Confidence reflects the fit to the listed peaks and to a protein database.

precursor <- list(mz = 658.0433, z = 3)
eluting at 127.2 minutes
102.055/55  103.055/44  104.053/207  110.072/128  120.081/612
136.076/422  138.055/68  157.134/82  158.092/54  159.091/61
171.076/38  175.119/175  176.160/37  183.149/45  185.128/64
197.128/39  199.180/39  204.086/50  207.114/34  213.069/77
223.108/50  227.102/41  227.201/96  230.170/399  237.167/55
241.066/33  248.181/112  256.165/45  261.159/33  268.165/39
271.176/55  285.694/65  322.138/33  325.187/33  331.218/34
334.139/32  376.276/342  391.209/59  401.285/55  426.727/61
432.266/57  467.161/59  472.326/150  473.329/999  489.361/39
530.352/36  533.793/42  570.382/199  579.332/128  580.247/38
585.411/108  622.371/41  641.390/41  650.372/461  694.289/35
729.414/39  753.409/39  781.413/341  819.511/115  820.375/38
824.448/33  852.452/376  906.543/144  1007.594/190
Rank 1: [+229.1629]-TTFAMAITSYALALIR
Confidence: high, 99%
PTMs: a TMT 6/10/11-plex tag on the N-terminus; Bonds covered: 13 of 15; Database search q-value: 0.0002; From protein: Complement C3 (LOC528040, E1B805); Observed mass: 1971.108 Da; Order taken from the database: Y10-A11
Fragment ions:
| m/z | ion |
|---|---|
| 104.053 | M immonium |
| 120.081 | F immonium |
| 136.076 | Y immonium |
| 157.134 | int. AI-CO |
| 158.092 | y1-NH3 |
| 175.119 | y1 |
| 185.128 | int. AI |
| 230.170 | intact tag |
| 256.165 | int. ALA |
| 271.176 | y2-NH3 |
| 322.138 | int. SYA |
| 331.218 | b1 |
| 401.285 | y3 |
| 432.266 | b2 |
| 472.326 | y4 |
| 579.332 | b3 |
| 585.411 | y5 |
| 650.372 | b4 |
| 781.413 | b5 |
| 819.511 | y7 |
| 852.452 | b6 |
| 906.543 | y8 |
| 1007.594 | y9 |

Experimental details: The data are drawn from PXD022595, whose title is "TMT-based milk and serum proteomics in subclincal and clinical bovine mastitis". The sample material stems from Bos taurus. Conditions of this sample: material: serum. Protein digestion was performed with trypsin. Acquisition instrument: Q Exactive.